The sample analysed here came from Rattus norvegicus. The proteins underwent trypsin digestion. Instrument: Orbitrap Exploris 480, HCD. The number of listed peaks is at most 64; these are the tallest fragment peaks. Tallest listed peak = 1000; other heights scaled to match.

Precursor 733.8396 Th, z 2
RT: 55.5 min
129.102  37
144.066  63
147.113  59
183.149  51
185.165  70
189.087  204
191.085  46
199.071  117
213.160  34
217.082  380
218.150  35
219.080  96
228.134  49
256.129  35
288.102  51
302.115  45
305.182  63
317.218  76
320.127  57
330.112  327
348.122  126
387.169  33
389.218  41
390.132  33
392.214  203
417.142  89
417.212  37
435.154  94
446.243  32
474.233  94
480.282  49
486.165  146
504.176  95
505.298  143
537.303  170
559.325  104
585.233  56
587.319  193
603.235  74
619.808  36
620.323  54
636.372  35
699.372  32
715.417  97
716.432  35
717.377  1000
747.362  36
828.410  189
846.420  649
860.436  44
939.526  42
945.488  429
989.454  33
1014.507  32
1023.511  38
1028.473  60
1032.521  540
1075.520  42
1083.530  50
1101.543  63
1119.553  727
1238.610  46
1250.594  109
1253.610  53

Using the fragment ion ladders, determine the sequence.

Precursor m/z 733.8396 at 2+ works out to 1465.665 Da neutral mass.

Series: y; read from: C-terminus; start: water plus a proton (19.018):
y1 147.113: +128.095 = K
y2 218.150: +71.037 = A
y3 305.182: +87.032 = S
y4 392.214: +87.032 = S
y5 505.298: +113.084 = L/I
y6 620.323: +115.025 = D
y7 717.377: +97.054 = P
y8 846.420: +129.043 = E
y9 945.488: +99.068 = V
y10 1032.521: +87.033 = S
y11 1119.553: +87.032 = S
y12 1250.594: +131.041 = M
MH+ - last y ion: 216.08 = a gap, perhaps D + T, or E + S

b series read N-terminus first; origin at a proton (1.007):
b2 217.082: +216.075 = a gap, perhaps D + T, or E + S
b3 348.122: +131.040 = M
b4 435.154: +87.032 = S

From these steps alone: {216.075}MSSVEPDLSSAK. Mass does not tell L from I, so L stands for either.

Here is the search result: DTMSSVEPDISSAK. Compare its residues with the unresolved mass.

216.075 = DT (calculated 216.075)
Its calculated mass is 1465.661 Da, and the precursor gives 1465.665.

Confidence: near certain, 99%
Peak annotations:
y(1)	147.113
y(2)	218.150
y(3)	305.182
y(4)	392.214
y(5)	505.298
y(6)	620.323
y(7)	717.377
y(8)	846.420
y(9)	945.488
y(10)	1032.521
y(11)	1119.553
y(12)	1250.594
b(2)	217.082
b(3)	348.122
b(4)	435.154
y(1)-H2O	129.102
y(7)-H2O	699.372
y(8)-H2O	828.410
y(10)-H2O	1014.507
y(11)-H2O	1101.543
b(2)-H2O	199.071
b(3)-H2O	330.112
b(4)-H2O	417.142
b(5)-H2O	504.176
a(2)	189.087
a(3)	320.127
int. MS-CO	191.085
int. MS	219.080